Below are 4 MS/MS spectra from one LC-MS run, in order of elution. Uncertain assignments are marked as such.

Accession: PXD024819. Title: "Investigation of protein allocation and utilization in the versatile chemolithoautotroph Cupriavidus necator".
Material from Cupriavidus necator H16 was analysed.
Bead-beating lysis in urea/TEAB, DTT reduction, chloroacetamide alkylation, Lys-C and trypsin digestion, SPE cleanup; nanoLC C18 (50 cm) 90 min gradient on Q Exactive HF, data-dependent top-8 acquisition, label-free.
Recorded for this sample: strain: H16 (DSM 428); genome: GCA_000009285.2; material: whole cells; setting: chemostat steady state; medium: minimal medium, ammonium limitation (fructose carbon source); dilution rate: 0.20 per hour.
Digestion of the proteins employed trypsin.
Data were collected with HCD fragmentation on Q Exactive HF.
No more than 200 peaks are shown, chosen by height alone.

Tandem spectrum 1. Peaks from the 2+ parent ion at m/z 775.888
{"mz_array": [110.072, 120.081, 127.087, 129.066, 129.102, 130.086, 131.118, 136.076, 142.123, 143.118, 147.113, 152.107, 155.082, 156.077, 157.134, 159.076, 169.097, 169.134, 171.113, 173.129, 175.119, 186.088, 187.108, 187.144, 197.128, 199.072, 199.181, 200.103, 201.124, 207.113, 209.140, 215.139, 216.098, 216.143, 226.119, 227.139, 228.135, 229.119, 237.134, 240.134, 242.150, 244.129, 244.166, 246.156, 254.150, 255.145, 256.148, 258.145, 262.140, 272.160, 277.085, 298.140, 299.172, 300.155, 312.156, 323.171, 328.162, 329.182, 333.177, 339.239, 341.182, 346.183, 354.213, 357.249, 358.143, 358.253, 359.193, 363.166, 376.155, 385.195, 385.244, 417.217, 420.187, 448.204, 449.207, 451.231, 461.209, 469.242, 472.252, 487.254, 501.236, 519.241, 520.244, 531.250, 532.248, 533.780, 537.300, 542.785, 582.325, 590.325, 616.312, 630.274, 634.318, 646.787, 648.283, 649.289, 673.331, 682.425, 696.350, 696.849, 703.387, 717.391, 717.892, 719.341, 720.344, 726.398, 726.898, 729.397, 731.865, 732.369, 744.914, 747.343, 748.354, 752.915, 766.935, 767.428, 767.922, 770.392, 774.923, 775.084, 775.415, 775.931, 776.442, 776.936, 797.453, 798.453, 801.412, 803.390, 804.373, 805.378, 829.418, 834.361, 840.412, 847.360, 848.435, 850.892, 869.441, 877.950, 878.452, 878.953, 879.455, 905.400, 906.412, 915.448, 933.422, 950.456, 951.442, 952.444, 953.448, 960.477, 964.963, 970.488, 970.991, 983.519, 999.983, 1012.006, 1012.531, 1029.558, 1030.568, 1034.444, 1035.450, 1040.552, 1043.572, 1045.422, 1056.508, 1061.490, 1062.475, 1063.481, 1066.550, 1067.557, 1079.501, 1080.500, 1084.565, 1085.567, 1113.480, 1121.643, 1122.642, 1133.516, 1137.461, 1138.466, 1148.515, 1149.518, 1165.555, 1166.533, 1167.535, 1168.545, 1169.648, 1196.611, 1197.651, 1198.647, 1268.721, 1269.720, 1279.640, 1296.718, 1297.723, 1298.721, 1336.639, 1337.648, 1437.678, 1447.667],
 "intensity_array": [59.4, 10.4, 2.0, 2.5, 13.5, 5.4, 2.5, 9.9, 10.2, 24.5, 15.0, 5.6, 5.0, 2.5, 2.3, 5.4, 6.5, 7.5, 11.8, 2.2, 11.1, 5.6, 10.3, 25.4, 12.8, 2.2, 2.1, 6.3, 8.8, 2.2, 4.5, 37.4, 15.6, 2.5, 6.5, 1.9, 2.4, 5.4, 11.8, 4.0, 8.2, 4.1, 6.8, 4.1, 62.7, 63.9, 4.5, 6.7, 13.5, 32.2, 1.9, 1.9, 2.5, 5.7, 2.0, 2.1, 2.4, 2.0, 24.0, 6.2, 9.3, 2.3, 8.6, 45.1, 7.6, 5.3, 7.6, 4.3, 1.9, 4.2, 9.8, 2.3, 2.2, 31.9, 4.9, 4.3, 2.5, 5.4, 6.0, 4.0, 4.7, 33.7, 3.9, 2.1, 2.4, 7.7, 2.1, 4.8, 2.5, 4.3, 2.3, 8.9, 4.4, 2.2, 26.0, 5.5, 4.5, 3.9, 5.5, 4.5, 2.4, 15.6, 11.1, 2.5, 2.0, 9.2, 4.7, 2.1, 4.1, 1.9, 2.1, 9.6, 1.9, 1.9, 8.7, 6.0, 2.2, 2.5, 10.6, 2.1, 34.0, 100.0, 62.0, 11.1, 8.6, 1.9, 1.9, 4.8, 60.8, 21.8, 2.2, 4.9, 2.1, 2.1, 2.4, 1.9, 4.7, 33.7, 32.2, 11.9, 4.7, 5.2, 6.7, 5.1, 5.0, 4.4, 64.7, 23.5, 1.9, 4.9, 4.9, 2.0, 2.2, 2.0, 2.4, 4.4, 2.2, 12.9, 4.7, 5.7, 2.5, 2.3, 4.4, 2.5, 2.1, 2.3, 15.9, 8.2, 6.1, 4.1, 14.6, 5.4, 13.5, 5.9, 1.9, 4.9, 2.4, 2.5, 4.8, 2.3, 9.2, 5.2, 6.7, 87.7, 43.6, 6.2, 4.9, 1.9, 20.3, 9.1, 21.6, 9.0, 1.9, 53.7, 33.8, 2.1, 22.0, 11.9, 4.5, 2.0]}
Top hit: LTGISQFGVEAN[Deamidated]ADK 0.99
Labelled peaks:
y11: 1166.533
y9: 951.442
b3-H2O: 254.150
y8: 804.373
a4: 357.249
y11+i: 1167.535
b2: 215.139
y5: 519.241
b3: 272.160
y4: 448.204
y6: 648.283
a2: 187.144
int. GI-CO: 143.118
y3: 333.177
y9+i: 952.444
y13: 1336.639
y8+i: 805.378
y10-NH3: 1062.475
int. SQ: 216.098
y1: 147.113
y10: 1079.501
y1-H2O: 129.102
y2: 262.140
b2-H2O: 197.128
y13+i: 1337.648
int. GI: 171.113
imm F: 120.081
b4: 385.244
y11-H2O: 1148.515
y6-H2O: 630.274
int. IS: 201.124
y10-NH3+i: 1063.481
int. TGIS: 359.193
a3: 244.166
int. GIS: 258.145
y11+2i: 1168.545
int. VEA: 300.155
y6+i: 649.289
y1-NH3: 130.086
y10+i: 1080.500
int. VE: 229.119
int. TG: 159.076
a4+i: 358.253
y11-H2O+i: 1149.518
y9-H2O: 933.422
y4+i: 449.207
y14: 1437.678
int. SQF: 363.166
y2-H2O: 244.129
int. GIS-H2O: 240.134
y5+i: 520.244
b6-H2O: 582.325
y14^2: 719.341
b2+i: 216.143
y10-H2O: 1061.490
int. IS-CO: 173.129
int. SQFG: 420.187
y10-H2O^2: 531.250
b7-H2O: 729.397
int. ISQ: 329.182
y9+2i: 953.448

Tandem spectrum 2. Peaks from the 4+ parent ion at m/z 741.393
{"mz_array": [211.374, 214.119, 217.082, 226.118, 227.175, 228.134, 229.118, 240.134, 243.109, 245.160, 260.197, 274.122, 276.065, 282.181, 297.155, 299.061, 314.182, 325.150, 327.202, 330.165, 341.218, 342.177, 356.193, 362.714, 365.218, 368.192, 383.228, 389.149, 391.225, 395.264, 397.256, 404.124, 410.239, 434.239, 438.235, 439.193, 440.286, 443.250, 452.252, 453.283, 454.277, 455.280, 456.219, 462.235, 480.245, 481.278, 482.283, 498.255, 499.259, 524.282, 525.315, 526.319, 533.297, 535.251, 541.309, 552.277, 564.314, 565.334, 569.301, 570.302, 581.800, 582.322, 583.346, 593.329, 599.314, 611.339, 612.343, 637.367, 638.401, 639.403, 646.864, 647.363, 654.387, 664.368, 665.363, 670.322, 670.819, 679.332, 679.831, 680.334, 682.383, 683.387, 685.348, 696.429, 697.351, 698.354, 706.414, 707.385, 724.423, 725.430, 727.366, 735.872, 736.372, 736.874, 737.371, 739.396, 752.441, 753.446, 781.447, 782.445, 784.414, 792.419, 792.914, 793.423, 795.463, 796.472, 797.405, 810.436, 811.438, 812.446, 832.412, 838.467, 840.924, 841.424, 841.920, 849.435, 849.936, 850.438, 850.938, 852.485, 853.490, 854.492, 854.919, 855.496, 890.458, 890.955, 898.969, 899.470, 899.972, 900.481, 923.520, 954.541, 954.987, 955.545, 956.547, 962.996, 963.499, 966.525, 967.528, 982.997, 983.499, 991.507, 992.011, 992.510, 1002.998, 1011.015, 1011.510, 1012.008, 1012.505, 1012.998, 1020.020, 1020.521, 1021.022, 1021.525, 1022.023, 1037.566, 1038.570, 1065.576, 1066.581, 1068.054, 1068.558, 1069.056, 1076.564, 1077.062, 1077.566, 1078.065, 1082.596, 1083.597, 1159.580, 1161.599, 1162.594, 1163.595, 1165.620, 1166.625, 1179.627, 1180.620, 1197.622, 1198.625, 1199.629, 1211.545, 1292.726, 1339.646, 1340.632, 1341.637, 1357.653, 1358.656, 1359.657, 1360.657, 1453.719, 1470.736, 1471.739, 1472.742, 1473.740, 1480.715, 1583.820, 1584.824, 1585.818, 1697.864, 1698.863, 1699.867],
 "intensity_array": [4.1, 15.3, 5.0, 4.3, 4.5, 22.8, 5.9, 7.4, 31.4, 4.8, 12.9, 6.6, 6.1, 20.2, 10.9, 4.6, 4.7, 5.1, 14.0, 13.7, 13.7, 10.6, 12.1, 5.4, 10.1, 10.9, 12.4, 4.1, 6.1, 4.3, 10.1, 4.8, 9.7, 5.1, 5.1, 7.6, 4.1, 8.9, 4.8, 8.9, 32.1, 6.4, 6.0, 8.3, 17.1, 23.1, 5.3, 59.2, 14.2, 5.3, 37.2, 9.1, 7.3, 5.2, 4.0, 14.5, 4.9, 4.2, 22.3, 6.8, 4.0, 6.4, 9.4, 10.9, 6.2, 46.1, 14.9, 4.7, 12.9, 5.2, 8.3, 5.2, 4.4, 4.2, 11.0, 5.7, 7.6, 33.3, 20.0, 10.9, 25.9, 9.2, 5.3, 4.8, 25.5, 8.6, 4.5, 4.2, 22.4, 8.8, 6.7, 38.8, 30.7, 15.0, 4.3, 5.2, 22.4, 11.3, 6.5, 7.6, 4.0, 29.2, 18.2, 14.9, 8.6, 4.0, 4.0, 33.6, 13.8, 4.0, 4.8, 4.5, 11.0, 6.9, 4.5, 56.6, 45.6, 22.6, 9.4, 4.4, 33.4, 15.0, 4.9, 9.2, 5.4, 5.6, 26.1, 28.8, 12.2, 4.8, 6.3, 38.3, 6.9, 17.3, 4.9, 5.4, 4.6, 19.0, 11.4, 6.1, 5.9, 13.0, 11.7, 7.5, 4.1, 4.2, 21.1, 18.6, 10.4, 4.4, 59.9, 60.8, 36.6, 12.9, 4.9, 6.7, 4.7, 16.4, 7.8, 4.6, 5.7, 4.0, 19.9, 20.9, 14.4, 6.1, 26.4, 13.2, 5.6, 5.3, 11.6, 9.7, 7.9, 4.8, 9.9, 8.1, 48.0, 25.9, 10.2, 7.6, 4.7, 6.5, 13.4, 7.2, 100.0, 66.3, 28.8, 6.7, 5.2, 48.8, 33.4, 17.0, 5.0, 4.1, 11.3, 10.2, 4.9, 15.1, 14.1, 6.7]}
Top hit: GAAPALTDILGGQVNLLC[Carbamidomethyl]DQTTNLAGHLK selected as M+1 0.99
Labelled peaks:
y12: 1357.653
y12+i: 1358.656
y19^2+i: 1020.521
y19^2: 1020.020
int. PALTD: 498.255
y15^2: 849.435
y13: 1470.736
y11: 1197.622
int. PALTDI: 611.339
y15^2+i: 849.936
y13^2: 735.872
y9: 954.541
y5: 525.315
y19^2+2i: 1021.022
b9: 810.436
y8: 853.490
y13+i: 1471.739
y12^2: 679.332
y4: 454.277
int. GGQ: 243.109
y13^2+i: 736.372
y14^2: 792.419
y16^2+i: 899.470
y12+2i: 1359.657
y10: 1082.596
y16^2: 898.969
y11+i: 1198.625
b8: 697.351
b6: 481.278
int. QV: 228.134
y15^2+2i: 850.438
y7: 752.441
y19-NH3^2: 1011.510
y20^2+i: 1077.062
int. PAL: 282.181
y12^2+i: 679.831
y20^2: 1076.564
y19-NH3^2+i: 1012.008
y14^2+i: 792.914
y9+i: 955.545
y13+2i: 1472.742
y10-NH3: 1065.576
int. VN: 214.119
y15: 1697.864
y13^2+2i: 736.874
y8+i: 854.492
y14^2+2i: 793.423
int. PALTDI+i: 612.343
y20^2+2i: 1077.566
int. PALTD+i: 499.259
y15+i: 1698.863
int. VNL: 327.202
b9+i: 811.438
int. LTD: 330.165
int. NLL: 341.218
y12-NH3: 1340.632
y10+i: 1083.597
y18^2: 991.507
y2: 260.197
y6: 638.401
y19^2+3i: 1021.525
int. PALT: 383.228
y16^2+2i: 899.972
int. LGGQ: 356.193
y18^2+i: 992.011
y14: 1583.820
y7+i: 753.446
y15-NH3^2: 840.924
y12^2+2i: 680.334
b5: 368.192
b4: 297.155
int. QVN: 342.177
y19-NH3^2+2i: 1012.505
y11+2i: 1199.629
y14+i: 1584.824
y3: 397.256
y15^2+3i: 850.938
y8+2i: 855.496
y5+i: 526.319
int. LTDI: 443.250
a6: 453.283
b8+i: 698.354
b13: 1165.620
y10-NH3+i: 1066.581
y12-NH3^2: 670.819
a9: 782.445
y18^2+2i: 992.510
int. AAP: 240.134
y12-NH3+i: 1341.637
y15-NH3^2+i: 841.424
y12+3i: 1360.657
y13-NH3^2: 727.366
y15+2i: 1699.867
b12: 1037.566
int. LC[Carbamidomethyl]: 274.122
y12-H2O: 1339.646
b7: 582.322
y4+i: 455.280
b10: 923.520
y11^2: 599.314
y18-NH3^2: 982.997
y20^2+3i: 1078.065
int. C[Carbamidomethyl]D: 276.065
y18-NH3^2+i: 983.499
int. DI: 229.118
y12-H2O^2: 670.322
y20-NH3^2+i: 1068.558
y16-NH3^2+i: 890.955
y17^2: 962.996
y16-NH3^2: 890.458
b6+i: 482.283
y6+i: 639.403
y13-NH3: 1453.719
int. TD: 217.082
y13+3i: 1473.740
y9+2i: 956.547
y14+2i: 1585.818
b7-H2O: 564.314
y16^2+3i: 900.481
b13+i: 1166.625
int. C[Carbamidomethyl]DQ: 404.124
b12+i: 1038.570
y20-NH3^2: 1068.054
y17^2+i: 963.499
int. IL: 227.175
y15-NH3^2+2i: 841.920
y19-NH3^2+3i: 1012.998
y13^2+3i: 737.371
y19-H2O^2: 1011.015
int. LC[Carbamidomethyl]D: 389.149
int. VNLL: 440.286
b9+2i: 812.446
y20-NH3^2+2i: 1069.056

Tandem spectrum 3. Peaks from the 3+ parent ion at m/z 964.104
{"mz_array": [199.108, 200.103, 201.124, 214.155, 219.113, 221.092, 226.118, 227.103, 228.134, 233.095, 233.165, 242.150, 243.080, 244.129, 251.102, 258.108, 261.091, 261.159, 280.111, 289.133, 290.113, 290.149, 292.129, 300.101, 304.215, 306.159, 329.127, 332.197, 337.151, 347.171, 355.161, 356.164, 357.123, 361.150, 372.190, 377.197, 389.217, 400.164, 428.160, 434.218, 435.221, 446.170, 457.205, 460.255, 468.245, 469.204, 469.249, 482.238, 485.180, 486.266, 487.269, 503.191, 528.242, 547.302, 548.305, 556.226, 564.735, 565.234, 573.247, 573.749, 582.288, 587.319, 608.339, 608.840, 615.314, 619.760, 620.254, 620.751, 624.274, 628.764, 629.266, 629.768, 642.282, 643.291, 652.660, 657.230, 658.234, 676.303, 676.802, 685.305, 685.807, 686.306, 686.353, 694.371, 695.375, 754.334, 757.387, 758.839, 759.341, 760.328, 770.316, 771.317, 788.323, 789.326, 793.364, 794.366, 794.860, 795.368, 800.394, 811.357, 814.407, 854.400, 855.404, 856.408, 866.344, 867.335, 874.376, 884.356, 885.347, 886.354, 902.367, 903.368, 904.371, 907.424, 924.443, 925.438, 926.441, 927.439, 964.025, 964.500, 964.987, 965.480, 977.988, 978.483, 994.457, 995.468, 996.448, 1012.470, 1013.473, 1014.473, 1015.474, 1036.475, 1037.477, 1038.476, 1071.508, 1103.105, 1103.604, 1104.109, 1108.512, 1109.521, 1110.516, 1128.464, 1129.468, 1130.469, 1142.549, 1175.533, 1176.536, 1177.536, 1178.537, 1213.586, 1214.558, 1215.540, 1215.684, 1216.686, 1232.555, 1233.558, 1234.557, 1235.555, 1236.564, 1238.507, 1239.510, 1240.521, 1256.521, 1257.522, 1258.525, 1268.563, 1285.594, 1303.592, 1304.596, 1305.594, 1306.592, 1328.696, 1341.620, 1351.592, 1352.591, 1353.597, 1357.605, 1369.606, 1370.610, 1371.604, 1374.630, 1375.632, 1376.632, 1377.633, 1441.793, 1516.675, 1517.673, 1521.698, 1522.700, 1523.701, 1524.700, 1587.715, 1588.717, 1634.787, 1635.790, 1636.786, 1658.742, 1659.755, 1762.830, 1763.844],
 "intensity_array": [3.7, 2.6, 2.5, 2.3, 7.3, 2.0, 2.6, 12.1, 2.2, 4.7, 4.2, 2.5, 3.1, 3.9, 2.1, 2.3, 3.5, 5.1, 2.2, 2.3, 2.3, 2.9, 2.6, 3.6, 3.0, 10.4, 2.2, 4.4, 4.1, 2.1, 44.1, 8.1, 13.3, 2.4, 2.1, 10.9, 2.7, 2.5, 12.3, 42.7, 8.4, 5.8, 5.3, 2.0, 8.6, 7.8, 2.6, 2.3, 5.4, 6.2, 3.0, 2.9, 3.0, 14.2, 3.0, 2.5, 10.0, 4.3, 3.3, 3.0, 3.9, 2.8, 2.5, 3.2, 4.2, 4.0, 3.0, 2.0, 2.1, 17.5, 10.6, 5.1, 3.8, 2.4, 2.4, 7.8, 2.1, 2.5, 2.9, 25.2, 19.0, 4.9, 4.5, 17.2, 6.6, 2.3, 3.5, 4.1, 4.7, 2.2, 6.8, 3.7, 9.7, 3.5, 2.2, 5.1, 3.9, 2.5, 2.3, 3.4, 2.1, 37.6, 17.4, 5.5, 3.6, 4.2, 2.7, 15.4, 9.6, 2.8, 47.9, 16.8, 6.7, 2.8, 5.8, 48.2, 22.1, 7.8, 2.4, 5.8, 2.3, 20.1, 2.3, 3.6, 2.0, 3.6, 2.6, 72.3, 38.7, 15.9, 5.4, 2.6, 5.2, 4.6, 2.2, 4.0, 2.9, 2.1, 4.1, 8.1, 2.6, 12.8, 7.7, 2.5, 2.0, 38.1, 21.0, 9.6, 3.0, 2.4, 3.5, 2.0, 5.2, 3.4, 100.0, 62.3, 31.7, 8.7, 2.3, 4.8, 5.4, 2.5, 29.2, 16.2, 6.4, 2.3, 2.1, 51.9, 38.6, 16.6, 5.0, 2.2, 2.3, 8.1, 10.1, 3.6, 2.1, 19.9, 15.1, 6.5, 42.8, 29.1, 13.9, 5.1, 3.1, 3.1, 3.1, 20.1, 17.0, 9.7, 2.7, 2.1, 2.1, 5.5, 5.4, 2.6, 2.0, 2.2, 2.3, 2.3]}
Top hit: EMGGAGN[Deamidated]GLNPEQLFAAGYSAC[Carbamidomethyl]FLGAMR 0.95
Labelled peaks:
y11: 1232.555
y9: 1012.470
y11+i: 1233.558
y12: 1303.592
y8: 925.438
b10: 902.367
int. PEQ: 355.161
y13: 1374.630
y4: 434.218
y9+i: 1013.473
y12+i: 1304.596
y10: 1175.533
y7: 854.400
y11+2i: 1234.557
b13: 1256.521
y13+i: 1375.632
y8+i: 926.441
y10+i: 1176.536
y14: 1521.698
b14: 1369.606
y7+i: 855.404
y6: 694.371
y14+i: 1522.700
b10+i: 903.368
y12+2i: 1305.594
b13+i: 1257.522
y9+2i: 1014.473
b10-H2O: 884.356
b14+i: 1370.610
y5: 547.302
y13+2i: 1376.632
b4-H2O: 357.123
b12: 1128.464
b5-H2O: 428.160
int. PE: 227.103
y3: 377.197
y2: 306.159
b14-NH3: 1352.591
y14+2i: 1523.701
b9: 788.323
y10+2i: 1177.536
b10-NH3: 885.347
y11+3i: 1235.555
int. PEQL: 468.245
y4+i: 435.221
b14-H2O: 1351.592
int. PEQ+i: 356.164
int. NPEQ: 469.204
y8+2i: 927.439
b8-H2O: 657.230
b12+i: 1129.468
int. FA: 219.113
b9-H2O: 770.316
b10+2i: 904.371
y6+i: 695.375
b14+2i: 1371.604
b13+2i: 1258.525
b5: 446.170
y7+2i: 856.408
y15: 1634.787
b6-H2O: 485.180
b13-H2O+i: 1239.510
y15+i: 1635.790
y9+3i: 1015.474
int. LF: 261.159
y13+3i: 1377.633
y12+3i: 1306.592
b13-H2O: 1238.507
a2: 233.095
int. PEQLFA: 686.353
int. LFA: 332.197
int. PEQLF: 615.314
int. LF-CO: 233.165
int. PEQ-H2O: 337.151
int. PE-CO: 199.108
b9-H2O+i: 771.317
b14-NH3+i: 1353.597
b3-H2O: 300.101
b2: 261.091
b9+i: 789.326
b15+i: 1517.673
b2-H2O: 243.080
b15: 1516.675
y10+3i: 1178.537
y5+i: 548.305
b6: 503.191
int. FAA: 290.149
b10-NH3+i: 886.354
y14+3i: 1524.700
a10: 874.376
int. QLF: 389.217
int. PEQL+i: 469.249
y15+2i: 1636.786
int. AGY: 292.129
int. AAG: 200.103
int. QL: 242.150
b12+2i: 1130.469
b13-H2O+2i: 1240.521
y16: 1762.830
y2-NH3: 289.133
int. QL-CO: 214.155
int. EQ: 258.108
y16+i: 1763.844
a3: 290.113
b17+i: 1659.755
int. LN: 228.134
a9: 760.328
b16: 1587.715
b8-H2O+i: 658.234
b16+i: 1588.717
int. FAAG: 347.171
y13-NH3: 1357.605
int. YS: 251.102
y9-H2O: 994.457
b17: 1658.742
int. QLFA: 460.255
int. GY: 221.092

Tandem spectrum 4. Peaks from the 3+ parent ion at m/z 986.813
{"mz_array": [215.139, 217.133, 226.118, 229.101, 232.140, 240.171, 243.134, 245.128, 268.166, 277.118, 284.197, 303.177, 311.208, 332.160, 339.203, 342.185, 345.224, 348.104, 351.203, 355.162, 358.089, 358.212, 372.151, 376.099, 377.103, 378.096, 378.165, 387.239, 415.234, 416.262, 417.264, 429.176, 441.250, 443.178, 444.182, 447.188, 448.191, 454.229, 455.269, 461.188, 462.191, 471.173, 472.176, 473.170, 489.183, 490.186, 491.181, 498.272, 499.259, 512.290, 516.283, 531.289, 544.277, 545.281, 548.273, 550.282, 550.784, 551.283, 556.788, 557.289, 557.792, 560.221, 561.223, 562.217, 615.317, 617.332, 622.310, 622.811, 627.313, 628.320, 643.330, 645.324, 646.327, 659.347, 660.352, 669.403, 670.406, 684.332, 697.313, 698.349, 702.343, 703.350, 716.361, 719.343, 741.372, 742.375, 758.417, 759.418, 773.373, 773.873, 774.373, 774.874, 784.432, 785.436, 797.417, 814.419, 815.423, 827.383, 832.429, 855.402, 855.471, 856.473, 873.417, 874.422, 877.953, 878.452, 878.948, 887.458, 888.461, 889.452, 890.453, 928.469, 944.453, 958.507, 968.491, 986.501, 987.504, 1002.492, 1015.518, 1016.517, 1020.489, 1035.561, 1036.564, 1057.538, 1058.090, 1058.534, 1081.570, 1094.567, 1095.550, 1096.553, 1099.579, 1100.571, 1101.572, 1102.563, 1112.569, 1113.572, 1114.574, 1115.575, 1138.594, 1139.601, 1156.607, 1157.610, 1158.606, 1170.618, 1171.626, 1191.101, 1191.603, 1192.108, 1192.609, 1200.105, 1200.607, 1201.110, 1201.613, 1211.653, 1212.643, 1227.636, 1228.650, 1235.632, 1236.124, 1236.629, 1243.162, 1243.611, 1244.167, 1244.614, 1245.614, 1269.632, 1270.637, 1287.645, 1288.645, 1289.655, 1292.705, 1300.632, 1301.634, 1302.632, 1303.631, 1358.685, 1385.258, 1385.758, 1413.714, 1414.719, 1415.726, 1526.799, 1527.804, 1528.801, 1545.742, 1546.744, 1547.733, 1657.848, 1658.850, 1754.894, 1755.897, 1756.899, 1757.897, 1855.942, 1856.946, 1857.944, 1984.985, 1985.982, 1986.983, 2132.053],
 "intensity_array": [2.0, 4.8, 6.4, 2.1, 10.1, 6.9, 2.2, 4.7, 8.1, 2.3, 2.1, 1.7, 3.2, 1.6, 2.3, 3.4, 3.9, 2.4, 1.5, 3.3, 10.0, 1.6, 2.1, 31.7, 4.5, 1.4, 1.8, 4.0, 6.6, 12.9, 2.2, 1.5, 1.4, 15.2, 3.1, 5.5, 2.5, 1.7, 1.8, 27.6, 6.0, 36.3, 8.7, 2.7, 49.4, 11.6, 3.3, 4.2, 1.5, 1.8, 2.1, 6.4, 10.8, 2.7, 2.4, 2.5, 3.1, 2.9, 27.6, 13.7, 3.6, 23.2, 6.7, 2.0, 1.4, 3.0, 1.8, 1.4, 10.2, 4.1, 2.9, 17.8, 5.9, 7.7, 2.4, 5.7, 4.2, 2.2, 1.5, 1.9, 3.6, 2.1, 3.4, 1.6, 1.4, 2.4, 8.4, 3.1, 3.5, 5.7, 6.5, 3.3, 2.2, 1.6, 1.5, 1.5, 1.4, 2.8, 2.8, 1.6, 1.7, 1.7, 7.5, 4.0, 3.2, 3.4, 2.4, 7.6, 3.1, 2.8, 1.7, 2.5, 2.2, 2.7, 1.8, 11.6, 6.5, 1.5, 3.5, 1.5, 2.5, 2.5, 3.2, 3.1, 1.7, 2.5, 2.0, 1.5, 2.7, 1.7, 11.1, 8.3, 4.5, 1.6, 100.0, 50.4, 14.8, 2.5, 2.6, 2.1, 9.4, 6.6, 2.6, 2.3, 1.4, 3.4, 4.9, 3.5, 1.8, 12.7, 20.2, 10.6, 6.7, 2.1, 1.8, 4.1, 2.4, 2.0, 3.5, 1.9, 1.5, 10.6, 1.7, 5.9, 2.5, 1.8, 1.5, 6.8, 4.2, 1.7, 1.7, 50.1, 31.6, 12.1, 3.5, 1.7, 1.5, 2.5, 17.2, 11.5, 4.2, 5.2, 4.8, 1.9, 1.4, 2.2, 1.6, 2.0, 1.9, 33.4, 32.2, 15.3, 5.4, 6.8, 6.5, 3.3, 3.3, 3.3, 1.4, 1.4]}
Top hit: C[Pyro-carbamidomethyl]MTIAPGIFETPMLLGMPQEVQDALGR 0.70
Labelled peaks:
y10: 1112.569
y10+i: 1113.572
y12: 1300.632
b4: 489.183
b4-H2O: 471.173
y16: 1754.894
y16+i: 1755.897
b3: 376.099
y12+i: 1301.634
a4: 461.188
y10^2: 556.788
b5: 560.221
y22^2+i: 1200.607
int. PGIFET: 645.324
y13: 1413.714
y16+2i: 1756.899
y10+2i: 1114.574
y10^2+i: 557.289
y4: 416.262
y22^2: 1200.105
y12+2i: 1302.632
b4+i: 490.186
y13+i: 1414.719
int. PGIFE: 544.277
y22^2+2i: 1201.110
y11: 1243.611
y2: 232.140
b3-H2O: 358.089
b4-H2O+i: 472.176
y7: 758.417
int. PGI: 268.166
y6: 659.347
y8: 887.458
y17: 1855.942
b5+i: 561.223
y22^2+3i: 1201.613
int. PGIF: 415.234
y17+i: 1856.946
y5: 531.289
int. PQ: 226.118
a4+i: 462.191
y11+i: 1244.614
int. PGIFET+i: 646.327
y16+3i: 1757.897
y14: 1526.799
y22-H2O^2+i: 1191.603
y14+i: 1527.804
b3+i: 377.103
y13+2i: 1415.726
y3: 345.224
y10^2+2i: 557.792
y9: 1015.518
y12+3i: 1303.631
y22-H2O^2+2i: 1192.108
y23^2+i: 1236.124
int. PML: 342.185
y16^2+i: 878.452
y22-H2O^2: 1191.101
int. PQE: 355.162
y18+i: 1985.982
y17+2i: 1857.944
y18: 1984.985
y16^2: 877.953
y8+i: 888.461
y7+i: 759.418
int. PMLLGM: 643.330
b8: 827.383
y10-NH3: 1095.550
int. PGIFE+i: 545.281
y11+2i: 1245.614
y17^2: 928.469
y10+3i: 1115.575
y10-NH3^2: 548.273
a3: 348.104
y16^2+2i: 878.948
y6+i: 660.352
int. IAPG: 339.203
int. FE: 277.118
y4+i: 417.264
int. PM: 229.101
int. LLG: 284.197
y23^2: 1235.632
y15: 1657.848
int. TI: 215.139
y23^2+2i: 1236.629
y15+i: 1658.850
y14+2i: 1528.801
int. PMLL: 455.269
int. FET: 378.165
int. PMLLG: 512.290
y11^2: 622.310
y22-H2O^2+3i: 1192.609
y10-NH3+i: 1096.553
int. PQEV: 454.229
y9+i: 1016.517
y9-H2O^2: 499.259
int. PQEVQD: 697.313
y10-H2O: 1094.567
y11^2+i: 622.811
y18+2i: 1986.983
y19: 2132.053